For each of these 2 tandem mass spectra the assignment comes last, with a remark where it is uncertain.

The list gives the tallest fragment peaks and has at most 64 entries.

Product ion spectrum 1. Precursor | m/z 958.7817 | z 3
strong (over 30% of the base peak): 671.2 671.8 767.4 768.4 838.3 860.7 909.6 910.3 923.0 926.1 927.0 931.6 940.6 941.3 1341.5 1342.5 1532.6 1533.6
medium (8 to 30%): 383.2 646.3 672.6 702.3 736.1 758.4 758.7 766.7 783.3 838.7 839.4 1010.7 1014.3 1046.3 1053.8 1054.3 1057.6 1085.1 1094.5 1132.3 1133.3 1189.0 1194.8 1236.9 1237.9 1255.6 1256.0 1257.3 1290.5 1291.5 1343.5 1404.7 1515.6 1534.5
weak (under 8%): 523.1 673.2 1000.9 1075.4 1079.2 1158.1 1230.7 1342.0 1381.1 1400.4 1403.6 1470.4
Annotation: 383.2: b4-18, 523.1: y5, 646.3: b13(2+), 671.2: y12(2+), 702.3: b14(2+), 736.1: y13(2+), 766.7: b15(2+), 767.4: y7, 838.3: y8, 1000.9: y18(2+), 1054.3: b20(2+), 1189.0: y22(2+), 1236.9: y23(2+), 1290.5: b13, 1291.5: b13 iso1, 1341.5: y12, 1381.1: y26(2+), 1403.6: b14, 1515.6: b15-17, 1532.6: b15
Call: LVSTPSSNSNSSELEPDYQAPFSTSTK via the M+1 peak (90%)
Calculated monoisotopic mass: 2872.3250 Da; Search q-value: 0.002; From protein: Mediator of RNA polymerase II transcription subunit 1 (MED1, Q12321); Position in protein: 358-384

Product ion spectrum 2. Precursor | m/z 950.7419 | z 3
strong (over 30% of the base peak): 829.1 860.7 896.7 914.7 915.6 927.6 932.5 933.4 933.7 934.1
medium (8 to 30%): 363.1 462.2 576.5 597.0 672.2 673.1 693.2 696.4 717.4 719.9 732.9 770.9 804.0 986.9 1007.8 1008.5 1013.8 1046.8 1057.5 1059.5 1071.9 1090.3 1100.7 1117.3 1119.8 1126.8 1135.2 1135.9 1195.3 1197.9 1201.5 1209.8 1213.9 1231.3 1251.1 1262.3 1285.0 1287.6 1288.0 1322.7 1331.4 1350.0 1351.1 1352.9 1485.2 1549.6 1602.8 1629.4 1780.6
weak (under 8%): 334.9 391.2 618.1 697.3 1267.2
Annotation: 576.5: y5, 829.1: y15(2+), 1059.5: y19(2+), 1288.0: b23(2+)
Call: MDIDEEEMLSDIDAHDANNDVDSKK via the M+1 peak (50%) / other (50%)

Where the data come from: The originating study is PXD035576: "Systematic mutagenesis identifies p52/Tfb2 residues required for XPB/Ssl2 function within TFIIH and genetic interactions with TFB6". Species sampled: Saccharomyces cerevisiae. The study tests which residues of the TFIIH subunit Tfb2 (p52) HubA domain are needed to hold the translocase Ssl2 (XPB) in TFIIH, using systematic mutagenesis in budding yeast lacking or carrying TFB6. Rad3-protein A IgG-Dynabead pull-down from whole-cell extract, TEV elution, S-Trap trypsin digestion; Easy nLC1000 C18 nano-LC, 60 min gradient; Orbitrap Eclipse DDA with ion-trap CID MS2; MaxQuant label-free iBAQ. Enzyme used for proteolysis: trypsin. These spectra were measured on Orbitrap Eclipse. Fragment tolerance: 0.5 m/z.